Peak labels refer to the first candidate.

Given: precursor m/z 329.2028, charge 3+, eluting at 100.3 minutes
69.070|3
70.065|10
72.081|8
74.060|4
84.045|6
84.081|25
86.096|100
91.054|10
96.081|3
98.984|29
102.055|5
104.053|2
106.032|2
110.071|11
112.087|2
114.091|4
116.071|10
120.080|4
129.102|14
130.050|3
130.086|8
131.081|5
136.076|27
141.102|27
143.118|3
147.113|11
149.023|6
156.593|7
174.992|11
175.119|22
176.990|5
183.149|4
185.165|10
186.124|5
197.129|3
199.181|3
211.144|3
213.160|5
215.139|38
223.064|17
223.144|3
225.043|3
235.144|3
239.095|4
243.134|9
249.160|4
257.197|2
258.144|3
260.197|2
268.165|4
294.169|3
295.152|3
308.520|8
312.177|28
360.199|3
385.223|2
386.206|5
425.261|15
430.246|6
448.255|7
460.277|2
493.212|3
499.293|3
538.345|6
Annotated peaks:
imm. L/I: 86.096
y2: 312.177
imm. Y: 136.076
imm. K-NH3: 84.081
y1: 175.119
y3: 425.261
imm. H: 110.071
imm. V: 72.081
y2++: 156.593
b3: 448.255
b3-H2O: 430.246
y4: 538.345
b1: 186.124
b2-NH3: 268.165
y2-H2O: 294.169
y2-NH3: 295.152
a2: 257.197
imm. R-NH3: 112.087
Best hit: (cam)-KVYLIHR (prob. 40%); K(cam)VYLIHR (prob. 20%)
Too few site-determining ions to place the modification firmly.
Neutral mass: 984.587 Da

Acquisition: Recorded for this sample: organism: Helicobacter pylori. Enzyme: trypsin.